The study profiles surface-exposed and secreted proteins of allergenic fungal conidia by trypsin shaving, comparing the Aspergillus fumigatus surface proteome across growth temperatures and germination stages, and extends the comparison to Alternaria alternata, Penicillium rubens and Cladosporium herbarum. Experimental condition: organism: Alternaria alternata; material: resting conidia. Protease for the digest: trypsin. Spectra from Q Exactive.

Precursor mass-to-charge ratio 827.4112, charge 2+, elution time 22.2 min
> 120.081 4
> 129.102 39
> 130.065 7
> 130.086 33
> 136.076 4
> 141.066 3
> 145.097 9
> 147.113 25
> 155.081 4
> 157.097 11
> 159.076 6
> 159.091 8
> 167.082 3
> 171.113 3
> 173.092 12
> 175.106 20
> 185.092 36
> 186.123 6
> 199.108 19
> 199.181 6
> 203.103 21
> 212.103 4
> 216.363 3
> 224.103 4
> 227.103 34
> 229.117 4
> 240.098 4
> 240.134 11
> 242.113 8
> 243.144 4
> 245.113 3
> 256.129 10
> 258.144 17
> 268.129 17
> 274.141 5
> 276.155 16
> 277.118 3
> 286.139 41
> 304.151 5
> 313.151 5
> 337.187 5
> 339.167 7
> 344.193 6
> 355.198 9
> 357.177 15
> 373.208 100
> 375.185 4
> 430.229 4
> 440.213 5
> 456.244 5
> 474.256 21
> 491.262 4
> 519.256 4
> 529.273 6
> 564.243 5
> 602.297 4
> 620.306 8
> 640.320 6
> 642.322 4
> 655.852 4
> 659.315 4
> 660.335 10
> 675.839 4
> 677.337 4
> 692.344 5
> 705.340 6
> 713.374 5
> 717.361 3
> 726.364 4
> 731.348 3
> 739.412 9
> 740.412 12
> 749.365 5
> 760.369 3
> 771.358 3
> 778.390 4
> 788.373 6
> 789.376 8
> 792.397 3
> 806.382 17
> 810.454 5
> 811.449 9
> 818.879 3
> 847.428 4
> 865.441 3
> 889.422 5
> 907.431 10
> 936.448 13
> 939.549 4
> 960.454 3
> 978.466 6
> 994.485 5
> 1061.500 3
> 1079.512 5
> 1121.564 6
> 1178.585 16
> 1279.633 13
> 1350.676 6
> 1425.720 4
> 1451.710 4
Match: TTTATGGKFEWTPEK
How sure: 99%
Other contenders: nothing close
Modified residues: none | Monoisotopic mass: 1652.8046 Da | Matched intensity: 69% | Bonds covered: 12 of 14 | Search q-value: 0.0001 | Precursor neutral mass: 1652.808 Da | Residues the ladder does not order: G7-K8
Peak identities:
| m/z | ion |
|---|---|
| 373.21 | y3 |
| 286.14 | b3-H2O |
| 129.10 | y1-H2O |
| 185.09 | b2-H2O |
| 227.10 | internal PE |
| 130.09 | y1-NH3 |
| 147.11 | y1 |
| 203.10 | b2 |
| 474.26 | y4 |
| 175.11 | a2 |
| 199.11 | internal TP |
| 258.14 | y2-H2O |
| 276.16 | y2 |
| 1178.59 | y10 |
| 357.18 | b4-H2O |
| 1279.63 | y11 |
| 936.45 | y7 |
| 173.09 | internal TA |
| 660.34 | y5 |
| 256.13 | internal TTA-H2O |
| 355.20 | y3-H2O |
| 145.10 | internal TA-CO |
| 789.38 | y6 |
| 159.09 | immonium W |
| 344.19 | internal TGGK |
| 640.32 | y11++ |
| 186.12 | internal GK |
| 1350.68 | y12 |
| 159.08 | internal TG |
| 1121.56 | y9 |
| 564.24 | internal FEWT |
| 456.24 | y4-H2O |
| 994.49 | b10 |
| 274.14 | internal TTA |
| 304.15 | b3 |
| 1451.71 | y13 |
| 642.32 | y5-H2O |
| 726.36 | y13++ |
| 375.19 | b4 |
| 120.08 | immonium F |
| 155.08 | internal TA-H2O |
| 675.84 | y12++ |
| 243.14 | internal GGK |
| 847.43 | b9-H2O |
| 171.11 | internal TP-CO |
| 141.07 | internal TG-H2O |
| 277.12 | internal FE |
| 717.36 | y13-H2O++ |
| 865.44 | b9 |